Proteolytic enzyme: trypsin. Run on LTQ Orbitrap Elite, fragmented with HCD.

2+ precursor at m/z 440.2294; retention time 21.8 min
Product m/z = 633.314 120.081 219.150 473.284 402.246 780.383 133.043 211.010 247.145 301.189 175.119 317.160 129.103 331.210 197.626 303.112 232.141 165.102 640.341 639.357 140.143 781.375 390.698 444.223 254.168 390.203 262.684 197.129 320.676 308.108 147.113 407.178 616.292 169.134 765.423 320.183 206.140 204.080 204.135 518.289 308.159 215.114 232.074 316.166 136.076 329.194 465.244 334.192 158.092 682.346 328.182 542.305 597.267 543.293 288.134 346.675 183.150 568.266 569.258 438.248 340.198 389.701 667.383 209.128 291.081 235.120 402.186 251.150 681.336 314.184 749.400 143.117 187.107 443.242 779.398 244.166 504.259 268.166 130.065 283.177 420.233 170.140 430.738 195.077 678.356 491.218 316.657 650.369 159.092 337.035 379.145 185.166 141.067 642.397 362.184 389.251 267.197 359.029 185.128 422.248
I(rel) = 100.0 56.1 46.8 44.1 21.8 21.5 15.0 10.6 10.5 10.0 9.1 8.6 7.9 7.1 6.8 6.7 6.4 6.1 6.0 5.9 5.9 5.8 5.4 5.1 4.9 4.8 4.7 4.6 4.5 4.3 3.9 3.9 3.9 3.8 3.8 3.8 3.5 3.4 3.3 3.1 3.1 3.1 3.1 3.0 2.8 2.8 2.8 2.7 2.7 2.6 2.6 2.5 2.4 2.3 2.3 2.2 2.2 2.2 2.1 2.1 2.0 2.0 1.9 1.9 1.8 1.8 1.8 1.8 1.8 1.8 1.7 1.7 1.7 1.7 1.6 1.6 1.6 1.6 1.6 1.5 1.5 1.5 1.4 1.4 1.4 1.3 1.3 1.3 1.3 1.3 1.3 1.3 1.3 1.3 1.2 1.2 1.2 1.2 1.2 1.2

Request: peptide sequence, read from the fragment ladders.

The precursor at m/z 440.2294 with charge 2+ has a neutral mass of 878.444 Da.

The y ions, taken from the C-terminus, build up from water plus a proton (19.018):
y1 175.119: +156.101 = R
y2 232.141: +57.022 = G
y3 331.210: +99.069 = V
y4 402.246: +71.036 = A
y5 473.284: +71.038 = A
y6 633.314: +160.030 = C(+57.02)
y7 780.383: +147.069 = F
MH+ - last y ion: 99.07 = V

Series: b; read from: N-terminus; start: a proton (1.007):
b2 247.145: +246.138 = maybe F + V; order not shown
b3 407.178: +160.033 = C(+57.02)

The matched peptide is VFC[Carbamidomethyl]AAVGR, calculated mass 878.443 Da.

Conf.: confident
Assignments: 120.081 = imm(F); 133.043 = imm(C(cam)); 158.092 = y1-NH3; 175.119 = y1; 204.080 = int. C[Carbamidomethyl]A-CO; 215.114 = y2-NH3; 219.150 = a2; 232.074 = int. C[Carbamidomethyl]A; 232.141 = y2; 247.145 = b2; 303.112 = int. C[Carbamidomethyl]AA; 308.108 = int. FC[Carbamidomethyl]; 314.184 = y3-NH3; 317.160 = y6 2+; 331.210 = y3; 379.145 = int. FC[Carbamidomethyl]A; 390.698 = y7 2+; 402.246 = y4; 407.178 = b3; 473.284 = y5; 616.292 = y6-NH3; 633.314 = y6; 780.383 = y7